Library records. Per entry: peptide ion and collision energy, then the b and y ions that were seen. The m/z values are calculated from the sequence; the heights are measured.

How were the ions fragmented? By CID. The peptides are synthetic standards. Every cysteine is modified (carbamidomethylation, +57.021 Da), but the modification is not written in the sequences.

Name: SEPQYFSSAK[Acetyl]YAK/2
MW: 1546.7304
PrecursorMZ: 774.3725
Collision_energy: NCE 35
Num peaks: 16
381.213 2 y3
551.319 2 y4
605.257 5 b5
622.356 2 y5
666.335 100 y11++
709.388 3 y6
752.325 4 b6
796.420 9 y7
839.357 2 b7
943.488 12 y8
997.426 1 b9
1106.552 9 y9
1167.532 2 b10
1330.595 1 b11
1331.663 4 y11
1401.632 2 b12

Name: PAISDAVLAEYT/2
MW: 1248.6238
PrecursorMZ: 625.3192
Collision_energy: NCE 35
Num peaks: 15
282.181 3 b3
283.129 19 y2
412.171 35 y3
483.209 30 y4
484.240 20 b5
555.277 5 b6
596.293 78 y5
654.346 71 b7
695.361 4 y6
766.398 2 y7
767.430 51 b8
838.467 100 b9
967.509 60 b10
968.457 32 y9
1130.573 9 b11

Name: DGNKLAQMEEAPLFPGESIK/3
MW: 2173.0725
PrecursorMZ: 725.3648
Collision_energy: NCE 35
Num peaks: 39
260.197 1 y2
264.642 1 b5++
300.161 2 b6++
315.676 5 y6++
347.229 3 y3
389.211 4 y7++
415.194 8 b4
429.711 3 b8++
445.753 2 y8++
476.271 1 y4
494.232 89 b9++
528.278 13 b5
529.798 25 y10++
533.293 4 y5
558.753 10 b10++
594.272 58 b11++
599.315 15 b6
630.346 66 y6
642.798 8 b12++
658.840 5 y12++
699.340 40 b13++
772.874 19 b14++
777.414 49 y7
788.390 13 y14++
821.401 3 b15++
823.908 7 y15++
849.911 4 b16++
858.414 9 b8
880.450 10 y16++
890.498 13 y8
914.433 5 b17++
944.498 1 y17++
957.949 5 b18++
987.551 100 y9
1001.519 2 y18++
1058.588 8 y10
1116.499 8 b10
1187.536 40 b11
1544.741 1 b14

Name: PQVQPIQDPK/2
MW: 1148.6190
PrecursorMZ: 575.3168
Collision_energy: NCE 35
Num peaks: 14
226.119 26 b2
244.166 49 y2
325.187 11 b3
349.198 4 y6++
359.193 2 y3
453.246 16 b4
487.251 2 y4
526.790 2 y9++
663.382 2 b6
697.388 40 y6
791.441 5 b7
825.446 12 y7
906.468 100 b8
924.515 34 y8

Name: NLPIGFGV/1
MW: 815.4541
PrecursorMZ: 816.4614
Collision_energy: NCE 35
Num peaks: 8
325.187 2 b3
379.198 1 y4
438.271 3 b4
495.293 3 b5
589.334 100 y6
642.361 28 b6
699.382 6 b7
702.419 2 y7

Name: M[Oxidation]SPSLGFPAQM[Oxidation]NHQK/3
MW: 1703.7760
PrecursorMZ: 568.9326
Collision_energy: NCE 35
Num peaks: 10
235.075 9 b2
485.232 3 y8++
526.273 4 y4
532.244 16 b5
558.766 1 y9++
587.277 12 y10++
643.819 3 y11++
687.335 6 y12++
736.333 100 b7
779.842 4 b14++

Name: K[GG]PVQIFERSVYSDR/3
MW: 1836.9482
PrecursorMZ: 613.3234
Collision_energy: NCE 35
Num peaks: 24
175.119 1 y1
340.198 4 b2
377.178 1 y3
439.266 6 b3
441.725 5 y7++
506.246 2 y8++
540.241 7 y4
556.814 2 b8++
567.325 2 b4
579.781 10 y9++
600.330 2 b9++
636.323 13 y10++
639.310 2 y5
649.864 6 b10++
680.409 2 b5
700.352 17 y11++
726.342 3 y6
731.396 3 b11++
749.886 44 y12++
774.912 2 b12++
798.412 100 y13++
827.477 1 b6
832.426 9 b13++
956.520 1 b7

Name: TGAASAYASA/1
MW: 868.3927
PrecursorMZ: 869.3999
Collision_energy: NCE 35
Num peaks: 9
411.187 4 y4
459.220 19 b6
569.257 9 y6
622.283 55 b7
640.294 8 y7
693.320 100 b8
711.331 4 y8
768.352 2 y9
780.352 75 b9

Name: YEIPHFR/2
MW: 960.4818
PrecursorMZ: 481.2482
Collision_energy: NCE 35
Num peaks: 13
175.119 2 y1
278.653 4 y4++
293.113 67 b2
322.187 4 y2
335.195 16 y5++
399.716 1 y6++
406.197 18 b3
459.246 5 y3
556.299 100 y4
640.309 2 b5
669.383 27 y5
787.377 2 b6
798.426 2 y6

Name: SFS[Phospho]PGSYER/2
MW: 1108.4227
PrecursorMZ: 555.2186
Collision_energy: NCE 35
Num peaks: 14
175.119 6 y1
235.108 53 b2
277.632 2 y4++
304.162 17 y2
354.669 8 y6++
402.106 37 b3
438.168 15 y7++
467.225 14 y3
499.159 3 b4
511.703 6 y8++
611.278 7 y5
643.212 3 b6
708.331 100 y6
875.329 61 y7